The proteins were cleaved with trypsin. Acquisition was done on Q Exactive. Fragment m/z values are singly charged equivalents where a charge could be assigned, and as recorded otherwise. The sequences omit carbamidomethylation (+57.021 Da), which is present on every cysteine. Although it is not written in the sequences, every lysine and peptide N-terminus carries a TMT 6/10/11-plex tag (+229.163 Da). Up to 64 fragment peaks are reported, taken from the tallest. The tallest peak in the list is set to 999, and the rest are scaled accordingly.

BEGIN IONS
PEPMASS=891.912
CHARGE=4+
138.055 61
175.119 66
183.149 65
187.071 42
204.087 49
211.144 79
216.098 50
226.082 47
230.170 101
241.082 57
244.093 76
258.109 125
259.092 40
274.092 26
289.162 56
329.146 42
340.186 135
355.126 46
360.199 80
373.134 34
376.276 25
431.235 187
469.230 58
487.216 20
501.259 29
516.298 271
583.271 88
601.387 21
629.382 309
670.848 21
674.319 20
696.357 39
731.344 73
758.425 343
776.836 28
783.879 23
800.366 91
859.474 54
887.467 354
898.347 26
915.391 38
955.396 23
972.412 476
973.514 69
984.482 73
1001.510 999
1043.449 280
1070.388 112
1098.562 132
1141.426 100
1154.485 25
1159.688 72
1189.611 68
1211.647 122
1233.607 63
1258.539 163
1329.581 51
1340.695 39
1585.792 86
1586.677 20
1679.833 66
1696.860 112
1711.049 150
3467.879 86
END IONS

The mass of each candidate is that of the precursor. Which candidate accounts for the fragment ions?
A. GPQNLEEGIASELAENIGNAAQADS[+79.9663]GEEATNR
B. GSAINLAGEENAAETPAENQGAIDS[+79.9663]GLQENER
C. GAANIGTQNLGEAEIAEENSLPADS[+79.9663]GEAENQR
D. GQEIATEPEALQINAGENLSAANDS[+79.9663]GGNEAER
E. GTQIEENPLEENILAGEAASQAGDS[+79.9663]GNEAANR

Answer: E, GTQIEENPLEENILAGEAASQAGDS[+79.9663]GNEAANR. Matched b and y ions stand at 2 for A, 1 for B, 1 for C, 1 for D and 18 for E.

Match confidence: secure
Explained peaks:
175.119 y1
183.149 PL-CO internal
187.071 GE internal
211.144 PL internal
216.098 SQ internal
226.082 EN-H2O internal
230.170 whole tag
241.082 EE-H2O internal
244.093 EN internal
258.109 AGE internal
259.092 EE internal
289.162 y2
329.146 AGEA internal
340.186 PLE internal
355.126 EEN-H2O internal
360.199 y3
373.134 EEN internal
431.235 y4
469.230 PLEE internal
516.298 b3
583.271 PLEEN internal
601.387 a4
629.382 b4
674.319 y6
696.357 PLEENI internal
731.344 y7
758.425 b5
800.366 y8-H3PO4
859.474 a6
887.467 b6
898.347 y8
915.391 y9-H3PO4
972.412 y10-H3PO4
973.514 a7
984.482 b7-NH3
1001.510 b7
1043.449 y11-H3PO4
1070.388 y10
1098.562 b8
1141.426 y11
1211.647 b9
1258.539 y13-H3PO4
1329.581 y14-H3PO4
1340.695 b10
1586.677 y17-H3PO4
1679.833 b13-NH3
1696.860 b13